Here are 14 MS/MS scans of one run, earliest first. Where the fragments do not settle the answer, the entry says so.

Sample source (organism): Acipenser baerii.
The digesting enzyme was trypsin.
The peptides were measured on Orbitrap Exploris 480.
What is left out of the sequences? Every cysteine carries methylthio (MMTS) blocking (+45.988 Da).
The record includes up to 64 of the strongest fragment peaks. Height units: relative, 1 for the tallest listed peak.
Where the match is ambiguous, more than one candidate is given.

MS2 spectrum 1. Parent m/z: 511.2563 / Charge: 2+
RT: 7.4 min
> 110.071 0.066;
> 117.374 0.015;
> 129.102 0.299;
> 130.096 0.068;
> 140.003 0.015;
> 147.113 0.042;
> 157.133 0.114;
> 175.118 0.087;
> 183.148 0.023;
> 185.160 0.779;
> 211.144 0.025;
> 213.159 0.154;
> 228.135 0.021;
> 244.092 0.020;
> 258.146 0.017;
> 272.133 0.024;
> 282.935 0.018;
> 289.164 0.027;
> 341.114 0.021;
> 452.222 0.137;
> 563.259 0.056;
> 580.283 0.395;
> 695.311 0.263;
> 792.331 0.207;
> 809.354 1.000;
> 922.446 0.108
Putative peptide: VINN[+0.9840]QYNR (50%); alternatively VLNN[+0.9840]QYNR (50%)
These differ only by I and L, which have the same mass.
Observed mass: 1020.498 Da
Labelled peaks for the first candidate: y1 = 175.118; y2 = 289.164; y3 = 452.222; y4 = 580.283; y5 = 695.311; y6 = 809.354; y7 = 922.446; b2 = 213.159; y2-NH3 = 272.133; y4-NH3 = 563.259; y6-NH3 = 792.331; IN internal = 228.135; N[+0.9840]Q internal = 244.092

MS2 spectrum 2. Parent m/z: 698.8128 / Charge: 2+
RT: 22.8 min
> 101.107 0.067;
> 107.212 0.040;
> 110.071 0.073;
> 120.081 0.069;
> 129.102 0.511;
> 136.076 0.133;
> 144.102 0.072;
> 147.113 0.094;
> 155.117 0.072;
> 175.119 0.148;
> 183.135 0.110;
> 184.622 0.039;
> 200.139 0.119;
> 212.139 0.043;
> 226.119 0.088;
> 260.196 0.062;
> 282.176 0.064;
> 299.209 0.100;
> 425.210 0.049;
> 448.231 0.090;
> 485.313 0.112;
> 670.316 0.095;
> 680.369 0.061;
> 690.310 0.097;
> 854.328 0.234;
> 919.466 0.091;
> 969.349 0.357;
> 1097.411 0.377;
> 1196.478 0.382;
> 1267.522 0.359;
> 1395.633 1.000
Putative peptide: KAVQDCQESWR via the M+1 peak (99%)
Bond coverage: 7 of 10
Observed mass: 1395.611 Da (M+1 peak)
Labelled peaks: y1 = 175.119; y3 = 448.231; y6 = 854.328; y7 = 969.349; y8 = 1097.411; y9 = 1196.478; y10 = 1267.522; b2 = 200.139; b3 = 299.209; b3-NH3 = 282.176; a1 = 101.107

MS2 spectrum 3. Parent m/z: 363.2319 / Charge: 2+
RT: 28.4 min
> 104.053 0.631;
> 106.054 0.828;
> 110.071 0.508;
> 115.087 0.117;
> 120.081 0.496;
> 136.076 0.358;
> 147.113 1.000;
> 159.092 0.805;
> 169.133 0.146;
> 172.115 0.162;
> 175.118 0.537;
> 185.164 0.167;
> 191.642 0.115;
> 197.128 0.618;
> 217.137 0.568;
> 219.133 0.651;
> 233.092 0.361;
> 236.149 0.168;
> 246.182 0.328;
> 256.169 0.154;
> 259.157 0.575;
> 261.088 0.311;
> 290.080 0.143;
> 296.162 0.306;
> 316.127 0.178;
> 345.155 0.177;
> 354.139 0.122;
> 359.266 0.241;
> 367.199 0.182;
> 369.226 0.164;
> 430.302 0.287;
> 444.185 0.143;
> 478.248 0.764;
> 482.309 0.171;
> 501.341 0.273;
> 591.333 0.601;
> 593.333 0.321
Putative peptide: PTPALVK (90%)
Bond coverage: 4 of 6
Observed mass: 724.449 Da
Termini: one end was not made by the enzyme
Labelled peaks: y1 = 147.113; y2 = 246.182; y3 = 359.266; y4 = 430.302; b3 = 296.162; b4 = 367.199

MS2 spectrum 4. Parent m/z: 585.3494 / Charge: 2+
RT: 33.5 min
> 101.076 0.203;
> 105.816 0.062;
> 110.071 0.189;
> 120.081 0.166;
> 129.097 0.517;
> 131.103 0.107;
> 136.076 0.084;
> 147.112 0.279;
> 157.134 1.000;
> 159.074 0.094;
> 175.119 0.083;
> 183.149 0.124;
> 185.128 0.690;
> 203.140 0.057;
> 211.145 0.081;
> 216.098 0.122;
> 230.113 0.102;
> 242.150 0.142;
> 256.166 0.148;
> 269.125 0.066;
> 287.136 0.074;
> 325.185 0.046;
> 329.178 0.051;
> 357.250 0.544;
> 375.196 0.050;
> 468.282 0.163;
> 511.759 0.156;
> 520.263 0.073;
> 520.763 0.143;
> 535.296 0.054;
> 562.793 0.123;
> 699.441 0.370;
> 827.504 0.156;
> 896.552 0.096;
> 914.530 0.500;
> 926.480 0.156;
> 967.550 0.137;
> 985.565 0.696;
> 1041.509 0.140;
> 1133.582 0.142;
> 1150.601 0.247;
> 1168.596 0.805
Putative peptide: ALASQLTQPIK (99%)
Bond coverage: 6 of 10
Observed mass: 1168.684 Da
Termini: one end was not made by the enzyme
Labelled peaks: y1 = 147.112; y3 = 357.250; y6 = 699.441; y7 = 827.504; y8 = 914.530; y9 = 985.565; b2 = 185.128; b3 = 256.166; y4-NH3 = 468.282; y9-H2O = 967.550; b4-H2O = 325.185; a2 = 157.134; PI-CO internal = 183.149; PI internal = 211.145; SQ internal = 216.098; TQ internal = 230.113; QL internal = 242.150; ASQ-H2O internal = 269.125; ASQ internal = 287.136

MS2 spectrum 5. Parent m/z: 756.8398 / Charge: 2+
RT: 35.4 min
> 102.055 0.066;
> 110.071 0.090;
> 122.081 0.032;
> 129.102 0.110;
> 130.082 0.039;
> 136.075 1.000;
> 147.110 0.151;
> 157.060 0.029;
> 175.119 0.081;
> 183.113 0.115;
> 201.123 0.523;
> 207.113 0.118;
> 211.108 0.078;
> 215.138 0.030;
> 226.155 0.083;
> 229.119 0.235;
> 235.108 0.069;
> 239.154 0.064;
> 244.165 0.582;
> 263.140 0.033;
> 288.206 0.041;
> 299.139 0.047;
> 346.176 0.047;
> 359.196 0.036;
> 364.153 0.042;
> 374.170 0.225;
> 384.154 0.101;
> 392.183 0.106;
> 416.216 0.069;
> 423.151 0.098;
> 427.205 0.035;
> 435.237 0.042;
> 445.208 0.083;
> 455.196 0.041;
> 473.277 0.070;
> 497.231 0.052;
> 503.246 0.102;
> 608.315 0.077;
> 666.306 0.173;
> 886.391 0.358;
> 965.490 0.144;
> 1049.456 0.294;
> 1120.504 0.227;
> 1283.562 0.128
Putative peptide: EVYAYGYYSGDPK via the M+1 peak (99%)
Bond coverage: 10 of 12
Observed mass: 1511.665 Da (M+1 peak)
Labelled peaks: y1 = 147.110; y2 = 244.165; y3 = 359.196; y4 = 416.216; y5 = 503.246; y6 = 666.306; y8 = 886.391; y9 = 1049.456; y10 = 1120.504; y11 = 1283.562; b2 = 229.119; b3 = 392.183; y1-H2O = 129.102; y2-H2O = 226.155; b2-H2O = 211.108; b3-H2O = 374.170; b4-H2O = 445.208; a1 = 102.055; a2 = 201.123; YA-CO internal = 207.113; YA internal = 235.108; VY internal = 263.140; YGY internal = 384.154; YSGD internal = 423.151; YAYG internal = 455.196; immonium Y = 136.075

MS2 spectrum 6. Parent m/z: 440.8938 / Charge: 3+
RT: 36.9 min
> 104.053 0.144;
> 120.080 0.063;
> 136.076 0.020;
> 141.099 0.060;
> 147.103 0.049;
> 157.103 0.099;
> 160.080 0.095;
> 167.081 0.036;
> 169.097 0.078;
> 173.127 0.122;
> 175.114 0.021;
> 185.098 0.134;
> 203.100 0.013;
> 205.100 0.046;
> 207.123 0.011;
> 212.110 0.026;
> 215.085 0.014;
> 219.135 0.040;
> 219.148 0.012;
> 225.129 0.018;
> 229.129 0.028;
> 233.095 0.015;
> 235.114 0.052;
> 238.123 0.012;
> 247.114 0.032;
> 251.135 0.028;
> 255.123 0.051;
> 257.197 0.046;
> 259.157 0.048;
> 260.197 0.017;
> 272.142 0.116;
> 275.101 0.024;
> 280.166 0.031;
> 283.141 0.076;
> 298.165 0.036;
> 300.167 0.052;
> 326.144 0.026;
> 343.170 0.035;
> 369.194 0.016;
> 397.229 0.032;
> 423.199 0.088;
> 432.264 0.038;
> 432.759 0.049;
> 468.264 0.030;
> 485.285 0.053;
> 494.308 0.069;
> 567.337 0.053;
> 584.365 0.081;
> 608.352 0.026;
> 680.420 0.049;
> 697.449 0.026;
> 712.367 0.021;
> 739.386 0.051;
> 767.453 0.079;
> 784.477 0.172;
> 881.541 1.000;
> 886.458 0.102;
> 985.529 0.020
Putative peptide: MTTVFMNPHIK via the M+2 peak (90%)
Bond coverage: 7 of 10
Observed mass: 1319.660 Da (M+2 peak)
Labelled peaks: y2 = 260.197; y4 = 494.308; y5 = 608.352; y6 = 739.386; y7 = 886.458; y8 = 985.529; b2 = 233.095; b2-H2O = 215.085; a2 = 205.100; immonium M = 104.053; immonium F = 120.080

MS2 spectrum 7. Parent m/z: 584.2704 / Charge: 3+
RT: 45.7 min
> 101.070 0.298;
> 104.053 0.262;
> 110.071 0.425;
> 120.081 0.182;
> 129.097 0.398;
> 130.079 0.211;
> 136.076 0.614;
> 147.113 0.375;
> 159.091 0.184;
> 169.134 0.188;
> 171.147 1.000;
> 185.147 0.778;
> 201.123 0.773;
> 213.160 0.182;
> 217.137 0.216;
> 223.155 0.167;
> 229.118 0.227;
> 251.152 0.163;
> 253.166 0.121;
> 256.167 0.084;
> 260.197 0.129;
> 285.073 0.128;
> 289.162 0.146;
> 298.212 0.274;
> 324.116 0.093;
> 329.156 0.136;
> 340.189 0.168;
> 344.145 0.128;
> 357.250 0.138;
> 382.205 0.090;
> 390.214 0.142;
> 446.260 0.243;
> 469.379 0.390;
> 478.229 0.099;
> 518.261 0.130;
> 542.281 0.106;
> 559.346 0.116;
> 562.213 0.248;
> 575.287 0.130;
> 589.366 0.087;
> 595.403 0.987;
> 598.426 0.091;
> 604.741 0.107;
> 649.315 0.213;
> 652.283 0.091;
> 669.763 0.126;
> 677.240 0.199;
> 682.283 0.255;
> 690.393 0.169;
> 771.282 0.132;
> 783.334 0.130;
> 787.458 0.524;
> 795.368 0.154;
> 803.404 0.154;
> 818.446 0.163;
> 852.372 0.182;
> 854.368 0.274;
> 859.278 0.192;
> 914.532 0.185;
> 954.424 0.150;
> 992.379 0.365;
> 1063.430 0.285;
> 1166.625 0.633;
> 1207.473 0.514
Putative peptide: VVVLMGSASDIDHCEK via the M+2 peak (90%)
Bond coverage: 8 of 15
Observed mass: 1749.789 Da (M+2 peak)
Labelled peaks: y1 = 147.113; y4 = 562.213; y5 = 677.240; y8 = 992.379; y9 = 1063.430; y11 = 1207.473; y12^2 = 669.763; b3 = 298.212; a2 = 171.147; DID internal = 344.145; immonium M = 104.053; immonium H = 110.071

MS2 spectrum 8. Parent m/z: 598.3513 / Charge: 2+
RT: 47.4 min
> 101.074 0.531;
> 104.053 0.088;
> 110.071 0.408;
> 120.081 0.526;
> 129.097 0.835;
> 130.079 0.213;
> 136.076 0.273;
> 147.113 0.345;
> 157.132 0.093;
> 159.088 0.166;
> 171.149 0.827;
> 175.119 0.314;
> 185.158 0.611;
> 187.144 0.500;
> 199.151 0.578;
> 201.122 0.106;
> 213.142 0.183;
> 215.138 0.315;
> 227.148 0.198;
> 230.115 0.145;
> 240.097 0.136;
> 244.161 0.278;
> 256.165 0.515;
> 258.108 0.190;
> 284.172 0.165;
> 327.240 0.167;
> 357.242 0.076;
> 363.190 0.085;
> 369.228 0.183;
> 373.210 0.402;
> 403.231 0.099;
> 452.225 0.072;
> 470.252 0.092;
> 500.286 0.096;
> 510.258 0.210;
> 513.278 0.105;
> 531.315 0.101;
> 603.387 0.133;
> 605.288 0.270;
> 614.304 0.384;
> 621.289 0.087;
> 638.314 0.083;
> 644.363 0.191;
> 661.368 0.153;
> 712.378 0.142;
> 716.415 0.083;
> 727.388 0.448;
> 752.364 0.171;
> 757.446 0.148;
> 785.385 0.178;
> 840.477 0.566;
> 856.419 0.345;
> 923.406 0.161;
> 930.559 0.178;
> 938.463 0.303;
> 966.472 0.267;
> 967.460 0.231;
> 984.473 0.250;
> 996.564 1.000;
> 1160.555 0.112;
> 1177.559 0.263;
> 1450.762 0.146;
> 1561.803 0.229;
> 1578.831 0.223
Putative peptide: VVGVLLGSWHK via the M+1 peak (99%)
Bond coverage: 8 of 10
Observed mass: 1194.688 Da (M+1 peak)
Labelled peaks: y1 = 147.113; y2 = 284.172; y3 = 470.252; y5 = 614.304; y6 = 727.388; y7 = 840.477; y9 = 996.564; b3 = 256.165; a2 = 171.149; immonium H = 110.071

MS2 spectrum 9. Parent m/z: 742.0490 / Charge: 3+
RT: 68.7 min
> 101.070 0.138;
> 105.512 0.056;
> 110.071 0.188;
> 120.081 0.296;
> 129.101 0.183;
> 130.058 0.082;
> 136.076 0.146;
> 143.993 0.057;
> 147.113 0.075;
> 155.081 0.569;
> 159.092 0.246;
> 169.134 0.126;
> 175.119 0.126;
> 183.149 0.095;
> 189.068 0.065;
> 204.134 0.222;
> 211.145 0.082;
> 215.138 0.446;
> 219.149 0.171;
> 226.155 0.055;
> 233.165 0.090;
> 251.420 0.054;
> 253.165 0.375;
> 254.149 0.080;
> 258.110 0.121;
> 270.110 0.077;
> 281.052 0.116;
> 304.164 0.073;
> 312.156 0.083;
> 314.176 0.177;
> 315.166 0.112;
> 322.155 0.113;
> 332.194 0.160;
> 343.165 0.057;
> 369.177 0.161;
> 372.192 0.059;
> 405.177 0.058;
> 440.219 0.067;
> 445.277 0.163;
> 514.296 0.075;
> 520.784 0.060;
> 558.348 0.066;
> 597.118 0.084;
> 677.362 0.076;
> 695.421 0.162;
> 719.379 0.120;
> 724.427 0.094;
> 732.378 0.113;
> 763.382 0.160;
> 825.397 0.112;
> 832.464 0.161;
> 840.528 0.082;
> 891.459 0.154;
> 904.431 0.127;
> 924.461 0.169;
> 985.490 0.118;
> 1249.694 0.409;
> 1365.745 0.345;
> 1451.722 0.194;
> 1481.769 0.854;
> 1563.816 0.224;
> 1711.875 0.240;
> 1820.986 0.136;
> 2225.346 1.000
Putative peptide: GPVDAAFLCGNSHLVHIIQGK via the M+2 peak (99%)
Bond coverage: 10 of 20
Observed mass: 2223.125 Da (M+2 peak)
Labelled peaks: y1 = 147.113; y2 = 204.134; y3 = 332.194; y4 = 445.277; y6 = 695.421; y13 = 1451.722; y15 = 1711.875; b2 = 155.081; b3 = 254.149; b4 = 369.177; y1-H2O = 129.101; y3-NH3 = 315.166; a3 = 226.155; DAA internal = 258.110; PVD internal = 312.156; DAAF internal = 405.177; immonium Q = 101.070; immonium H = 110.071; immonium F = 120.081

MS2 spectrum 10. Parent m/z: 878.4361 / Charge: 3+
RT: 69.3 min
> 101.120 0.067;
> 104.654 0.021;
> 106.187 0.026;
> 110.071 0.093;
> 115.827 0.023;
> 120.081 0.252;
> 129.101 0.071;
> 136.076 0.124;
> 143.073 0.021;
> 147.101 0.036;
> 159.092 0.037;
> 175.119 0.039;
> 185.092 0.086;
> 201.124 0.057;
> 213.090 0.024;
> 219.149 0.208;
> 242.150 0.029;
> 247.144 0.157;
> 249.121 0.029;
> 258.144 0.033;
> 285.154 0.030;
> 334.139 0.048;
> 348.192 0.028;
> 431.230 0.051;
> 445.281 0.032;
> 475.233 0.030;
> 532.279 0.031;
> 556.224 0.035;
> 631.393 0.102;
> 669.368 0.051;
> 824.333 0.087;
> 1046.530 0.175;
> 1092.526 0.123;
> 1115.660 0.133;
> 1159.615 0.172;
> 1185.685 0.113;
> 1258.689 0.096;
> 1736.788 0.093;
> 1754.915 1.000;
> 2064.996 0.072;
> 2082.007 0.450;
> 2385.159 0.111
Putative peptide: VFTTTPDDLDMHVIYDVSHNIAK via the M+2 peak (90%)
Bond coverage: 9 of 22
Observed mass: 2632.286 Da (M+2 peak)
Labelled peaks: y4 = 445.281; y6 = 669.368; y9 = 1046.530; y10 = 1159.615; y11 = 1258.689; y15 = 1754.915; y18 = 2082.007; y21 = 2385.159; b2 = 247.144; b3 = 348.192; y1-H2O = 129.101; y2-NH3 = 201.124; y18-NH3 = 2064.996; b4-H2O = 431.230; b5-H2O = 532.279; a2 = 219.149; PD-CO internal = 185.092; PD internal = 213.090; PDDLD internal = 556.224; immonium H = 110.071; immonium F = 120.081; immonium Y = 136.076

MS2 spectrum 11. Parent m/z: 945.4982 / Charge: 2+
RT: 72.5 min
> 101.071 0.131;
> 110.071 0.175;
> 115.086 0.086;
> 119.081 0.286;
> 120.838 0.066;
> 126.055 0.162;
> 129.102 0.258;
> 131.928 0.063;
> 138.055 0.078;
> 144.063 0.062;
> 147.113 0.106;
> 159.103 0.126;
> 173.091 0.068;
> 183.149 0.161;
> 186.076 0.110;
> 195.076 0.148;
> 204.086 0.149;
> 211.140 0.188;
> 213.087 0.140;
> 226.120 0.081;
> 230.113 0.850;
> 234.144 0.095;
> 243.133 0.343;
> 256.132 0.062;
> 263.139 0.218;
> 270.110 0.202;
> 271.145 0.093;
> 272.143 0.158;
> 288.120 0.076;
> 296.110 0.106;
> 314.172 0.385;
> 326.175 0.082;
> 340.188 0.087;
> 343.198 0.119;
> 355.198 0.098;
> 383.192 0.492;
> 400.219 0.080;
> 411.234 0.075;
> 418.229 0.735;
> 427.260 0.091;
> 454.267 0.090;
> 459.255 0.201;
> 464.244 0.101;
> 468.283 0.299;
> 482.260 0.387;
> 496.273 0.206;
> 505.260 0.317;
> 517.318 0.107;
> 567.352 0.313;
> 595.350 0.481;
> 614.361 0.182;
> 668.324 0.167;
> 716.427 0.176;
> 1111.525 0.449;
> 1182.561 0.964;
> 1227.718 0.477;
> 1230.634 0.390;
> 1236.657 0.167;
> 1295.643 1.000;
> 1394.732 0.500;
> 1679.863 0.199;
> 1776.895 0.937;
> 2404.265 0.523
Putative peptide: LPN[+0.9840]GLVIASLENYSPSSK (98%)
Bond coverage: 13 of 17
Observed mass: 1888.982 Da
Labelled peaks: y1 = 147.113; y2 = 234.144; y4 = 418.229; y5 = 505.260; y6 = 668.324; y10 = 1111.525; y11 = 1182.561; y12 = 1295.643; y13 = 1394.732; y16 = 1679.863; y17 = 1776.895; b2 = 211.140; b3 = 326.175; b4 = 383.192; b5 = 496.273; b6 = 595.350; y1-H2O = 129.102; y4-H2O = 400.219; a2 = 183.149; a4 = 355.198; a5 = 468.283; a6 = 567.352; PN[+0.9840] internal = 213.087; LE internal = 243.133; PN[+0.9840]G internal = 270.110; PN[+0.9840]GLV internal = 482.260

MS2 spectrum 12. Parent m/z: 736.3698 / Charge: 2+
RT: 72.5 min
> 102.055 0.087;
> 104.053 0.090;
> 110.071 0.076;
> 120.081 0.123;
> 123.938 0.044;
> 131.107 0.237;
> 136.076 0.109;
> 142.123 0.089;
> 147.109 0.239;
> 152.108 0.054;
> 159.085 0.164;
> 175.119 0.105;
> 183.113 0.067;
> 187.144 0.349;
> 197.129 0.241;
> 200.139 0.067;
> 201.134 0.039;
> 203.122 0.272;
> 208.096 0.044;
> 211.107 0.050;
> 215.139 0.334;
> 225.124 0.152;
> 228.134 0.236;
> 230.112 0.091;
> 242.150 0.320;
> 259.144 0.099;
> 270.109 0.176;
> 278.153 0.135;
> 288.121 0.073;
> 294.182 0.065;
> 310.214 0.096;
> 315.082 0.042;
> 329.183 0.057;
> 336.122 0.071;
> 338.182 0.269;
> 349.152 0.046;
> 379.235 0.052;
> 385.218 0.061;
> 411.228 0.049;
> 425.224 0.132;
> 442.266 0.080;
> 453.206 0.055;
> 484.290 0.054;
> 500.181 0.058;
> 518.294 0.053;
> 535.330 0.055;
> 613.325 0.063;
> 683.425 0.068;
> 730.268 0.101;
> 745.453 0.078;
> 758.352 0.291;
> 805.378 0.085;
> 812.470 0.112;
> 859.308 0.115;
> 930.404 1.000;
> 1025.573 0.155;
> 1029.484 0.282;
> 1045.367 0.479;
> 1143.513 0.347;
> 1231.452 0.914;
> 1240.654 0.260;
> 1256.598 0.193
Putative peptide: LTLNVGDGFEFMK via the M+1 peak (99%)
Bond coverage: 7 of 12
Observed mass: 1470.725 Da (M+1 peak)
Labelled peaks: y2 = 278.153; y3 = 425.224; y6 = 758.352; y8 = 930.404; y10 = 1143.513; y11 = 1256.598; b2 = 215.139; b4 = 442.266; b2-H2O = 197.129; b3-H2O = 310.214; a2 = 187.144; TLN internal = 329.183; immonium E = 102.055; immonium M = 104.053; immonium F = 120.081

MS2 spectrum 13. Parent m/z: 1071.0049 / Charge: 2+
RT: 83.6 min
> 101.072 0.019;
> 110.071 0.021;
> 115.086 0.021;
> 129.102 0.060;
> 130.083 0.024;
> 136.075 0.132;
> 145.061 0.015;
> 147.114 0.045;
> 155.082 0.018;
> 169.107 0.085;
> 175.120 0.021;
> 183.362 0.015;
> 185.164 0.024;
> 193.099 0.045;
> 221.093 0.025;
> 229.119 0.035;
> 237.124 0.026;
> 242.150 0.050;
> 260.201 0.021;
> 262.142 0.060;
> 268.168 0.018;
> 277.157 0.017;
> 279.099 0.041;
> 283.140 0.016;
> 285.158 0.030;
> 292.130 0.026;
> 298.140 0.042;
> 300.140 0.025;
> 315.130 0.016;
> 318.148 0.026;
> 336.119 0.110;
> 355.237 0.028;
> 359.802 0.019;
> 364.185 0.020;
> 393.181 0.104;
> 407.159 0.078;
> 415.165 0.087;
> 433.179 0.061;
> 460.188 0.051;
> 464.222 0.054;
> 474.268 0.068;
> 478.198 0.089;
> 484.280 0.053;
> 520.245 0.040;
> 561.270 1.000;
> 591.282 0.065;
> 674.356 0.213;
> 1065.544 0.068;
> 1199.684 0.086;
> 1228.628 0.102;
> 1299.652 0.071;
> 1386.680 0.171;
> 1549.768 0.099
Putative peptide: AAGYDLYSAYDYIIPAMDK via the M+1 peak (99%)
Bond coverage: 11 of 18
Observed mass: 2139.995 Da (M+1 peak)
Labelled peaks: y1 = 147.114; y2 = 262.142; y3 = 393.181; y4 = 464.222; y5 = 561.270; y6 = 674.356; y9 = 1065.544; y11 = 1299.652; y12 = 1386.680; y13 = 1549.768; b5 = 478.198; b6 = 591.282; y1-H2O = 129.102; b5-H2O = 460.188; a2 = 115.086; GY-CO internal = 193.099; GY internal = 221.093; DL internal = 229.119; LY internal = 277.157; YD internal = 279.099; AGY internal = 292.130; PAM internal = 300.140; GYD internal = 336.119; AGYD internal = 407.159; PAMD internal = 415.165; immonium Y = 136.075

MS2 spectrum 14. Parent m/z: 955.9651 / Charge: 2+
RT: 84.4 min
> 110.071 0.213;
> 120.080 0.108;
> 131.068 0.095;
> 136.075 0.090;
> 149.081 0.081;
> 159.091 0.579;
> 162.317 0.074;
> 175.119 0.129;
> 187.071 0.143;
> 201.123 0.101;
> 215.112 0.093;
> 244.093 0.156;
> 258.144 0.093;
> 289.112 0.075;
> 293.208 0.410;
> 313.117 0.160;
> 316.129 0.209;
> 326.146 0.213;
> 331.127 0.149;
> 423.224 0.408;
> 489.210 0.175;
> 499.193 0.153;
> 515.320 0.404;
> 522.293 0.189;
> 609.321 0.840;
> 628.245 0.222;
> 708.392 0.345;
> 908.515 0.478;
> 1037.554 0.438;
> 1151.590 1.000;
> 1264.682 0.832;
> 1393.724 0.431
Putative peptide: ADGSWELNESLVSVFEK via the M+1 peak (99%)
Bond coverage: 12 of 16
Observed mass: 1909.916 Da (M+1 peak)
Labelled peaks: y3 = 423.224; y4 = 522.293; y5 = 609.321; y6 = 708.392; y8 = 908.515; y9 = 1037.554; y10 = 1151.590; y11 = 1264.682; y12 = 1393.724; b2 = 187.071; b3 = 244.093; b4 = 331.127; y2-H2O = 258.144; b4-H2O = 313.117; b5-H2O = 499.193; b6-H2O = 628.245; SL internal = 201.123; WE internal = 316.129; immonium F = 120.080; immonium W = 159.091